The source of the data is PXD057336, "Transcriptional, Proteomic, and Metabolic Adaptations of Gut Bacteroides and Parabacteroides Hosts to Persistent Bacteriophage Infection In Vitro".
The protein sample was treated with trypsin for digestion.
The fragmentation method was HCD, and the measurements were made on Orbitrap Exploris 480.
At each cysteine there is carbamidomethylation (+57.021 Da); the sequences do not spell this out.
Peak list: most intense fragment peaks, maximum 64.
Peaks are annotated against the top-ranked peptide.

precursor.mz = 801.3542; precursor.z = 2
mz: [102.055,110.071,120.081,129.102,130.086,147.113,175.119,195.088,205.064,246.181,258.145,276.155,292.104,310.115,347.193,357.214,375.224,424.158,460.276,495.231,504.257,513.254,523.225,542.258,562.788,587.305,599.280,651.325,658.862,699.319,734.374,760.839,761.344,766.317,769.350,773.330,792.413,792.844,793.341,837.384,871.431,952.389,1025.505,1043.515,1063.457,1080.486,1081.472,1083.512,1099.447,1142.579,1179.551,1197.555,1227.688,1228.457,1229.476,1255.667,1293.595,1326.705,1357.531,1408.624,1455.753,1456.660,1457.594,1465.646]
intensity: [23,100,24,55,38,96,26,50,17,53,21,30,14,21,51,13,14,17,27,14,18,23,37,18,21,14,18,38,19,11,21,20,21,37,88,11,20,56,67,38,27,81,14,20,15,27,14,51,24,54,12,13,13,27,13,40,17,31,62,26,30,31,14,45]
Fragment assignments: {"102.055": "imm E", "110.071": "imm H", "120.081": "imm F", "175.119": "y1", "205.064": "b2", "542.258": "y8^2", "587.305": "y4", "599.280": "y9^2", "699.319": "y11^2", "734.374": "y5", "769.350": "p-CH4SO^2", "871.431": "y6", "1083.512": "y8", "1179.551": "y9-H2O", "1197.555": "y9"}
Peptide call: GM(+15.99)AENPDHFFQHR [fairly confident, 90%]
Intensity explained: 23%; Cleavages seen: 7 of 12; Observed mass: 1600.694 Da; Order not fixed by the main ion series: G1-M2, A3-E4, P6-D7, F10-H12
Probable co-eluting peptide: HGDNVQDADFEEVK [z=2] - y1 147.113, b2 195.088, y2 246.181, b3 310.115, y3 375.224, b4 424.158, b5 523.225, b7 766.317, y9 1080.486, b10 1099.447, y11 1293.595, b12 1357.531, y12 1408.624, y13 1465.646